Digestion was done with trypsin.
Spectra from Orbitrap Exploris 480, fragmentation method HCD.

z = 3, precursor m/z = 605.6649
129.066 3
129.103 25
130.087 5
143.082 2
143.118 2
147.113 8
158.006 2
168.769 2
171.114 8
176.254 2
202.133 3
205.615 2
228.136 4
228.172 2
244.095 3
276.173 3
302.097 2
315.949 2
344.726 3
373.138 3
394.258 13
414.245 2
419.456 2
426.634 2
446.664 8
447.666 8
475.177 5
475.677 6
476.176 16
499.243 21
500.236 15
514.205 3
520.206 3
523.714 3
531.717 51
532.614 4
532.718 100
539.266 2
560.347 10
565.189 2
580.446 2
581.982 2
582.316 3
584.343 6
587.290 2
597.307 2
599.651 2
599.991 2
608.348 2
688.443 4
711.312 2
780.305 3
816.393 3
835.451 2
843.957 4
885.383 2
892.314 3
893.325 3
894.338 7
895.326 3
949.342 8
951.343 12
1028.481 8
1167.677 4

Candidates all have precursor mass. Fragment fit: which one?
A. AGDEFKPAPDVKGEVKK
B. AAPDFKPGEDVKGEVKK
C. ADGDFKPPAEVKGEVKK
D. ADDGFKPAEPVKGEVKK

Choose A, AGDEFKPAPDVKGEVKK. b and y ions matched to peaks: 14 for A, 7 for B, 7 for C and 7 for D.

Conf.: confident
Fragment matches:
ion	m/z
b2	129.066
y1-H2O	129.103
y1-NH3	130.087
y1	147.113
b3	244.095
y6++	344.726
b4	373.138
y7++	394.258
b5	520.206
y5	560.347
y16+++	581.982
y16+++ M+1	582.316
y11++	584.343
p-H2O+++	599.651
p-NH3+++	599.991
y6	688.443
b8	816.393
y15-NH3++	835.451
y15++	843.957
b10	1028.481
y11	1167.677